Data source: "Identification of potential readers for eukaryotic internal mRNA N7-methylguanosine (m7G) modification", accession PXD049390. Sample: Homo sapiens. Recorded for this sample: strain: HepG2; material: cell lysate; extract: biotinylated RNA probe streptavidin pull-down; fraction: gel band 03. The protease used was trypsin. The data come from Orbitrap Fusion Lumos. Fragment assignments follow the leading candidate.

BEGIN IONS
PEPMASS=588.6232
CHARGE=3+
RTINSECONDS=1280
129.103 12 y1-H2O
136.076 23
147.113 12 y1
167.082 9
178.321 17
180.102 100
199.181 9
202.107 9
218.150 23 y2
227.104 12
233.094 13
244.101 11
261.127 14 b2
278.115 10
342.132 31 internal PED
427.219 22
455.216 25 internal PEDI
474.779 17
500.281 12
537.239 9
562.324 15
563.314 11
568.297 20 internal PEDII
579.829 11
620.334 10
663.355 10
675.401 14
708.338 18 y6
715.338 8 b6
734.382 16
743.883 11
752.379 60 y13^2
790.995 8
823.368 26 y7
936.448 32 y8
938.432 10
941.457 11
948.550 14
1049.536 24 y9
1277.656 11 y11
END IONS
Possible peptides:
1. IM(ox)PEDIIIN(deam)C(cam)SKDAK (very high)
Mods: oxidation on M2, deamidation on N9 and carbamidomethylation on C10 | Mass error: -0.2 ppm | Explained intensity: 43% | Backbone bonds with an ion: 8 of 14 | Source protein: DNA topoisomerase 1 (TOP1, P11387) | Location: 377-391 | Organism: Homo sapiens | Measured neutral mass: 1762.848 Da | Residues whose order the peaks leave open: I1-M2, P3-E4, D5-I6, C10-D13